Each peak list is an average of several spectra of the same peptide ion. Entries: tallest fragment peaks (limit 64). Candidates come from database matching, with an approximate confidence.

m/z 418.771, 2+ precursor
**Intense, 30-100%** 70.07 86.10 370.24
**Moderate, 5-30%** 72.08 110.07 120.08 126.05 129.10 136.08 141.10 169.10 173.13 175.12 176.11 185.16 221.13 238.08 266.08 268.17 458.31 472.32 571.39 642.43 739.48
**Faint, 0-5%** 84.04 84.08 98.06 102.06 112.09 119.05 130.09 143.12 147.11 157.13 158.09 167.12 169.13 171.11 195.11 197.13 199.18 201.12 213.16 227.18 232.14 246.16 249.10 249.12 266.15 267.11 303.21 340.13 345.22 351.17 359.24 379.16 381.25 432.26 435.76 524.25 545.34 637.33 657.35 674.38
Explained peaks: y1 +R = 175.12 | y2 +A = 246.16 | y3 +L = 359.24 | y4 +L = 472.32 | y5 +V = 571.39 | y6 +A = 642.43 | y7 +P = 739.48 | y7++ = 370.24 | b2 +PP = 195.11 | b3 +A = 266.15 | y1-NH3 = 158.09 | a2 = 167.12 | int(PA-CO) = 141.10 | int(AV-CO) = 143.12 | int(PA) = 169.10 | int(AV) = 171.11 | int(VL-CO) = 185.16 | int(LL-CO) = 199.18 | int(VL) = 213.16 | int(LL) = 227.18 | int(PAV) = 268.17 | int(PAVL) = 381.25 | immonium P = 70.07 | immonium V = 72.08 | immonium L/I = 86.10 | immonium R-NH3 = 112.09
Candidate: PPAVLLAR
Certainty: 99%
Other possibilities: none close
Formula: C39H69N11O9
Monoisotopic mass: 835.5280 Da
From protein: Transcriptional regulatory protein RstA (rstA, P52108)
Taxon: Escherichia coli
Residues whose order the peaks leave open: none

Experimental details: Sample from Escherichia coli. Precursors were fragmented using HCD.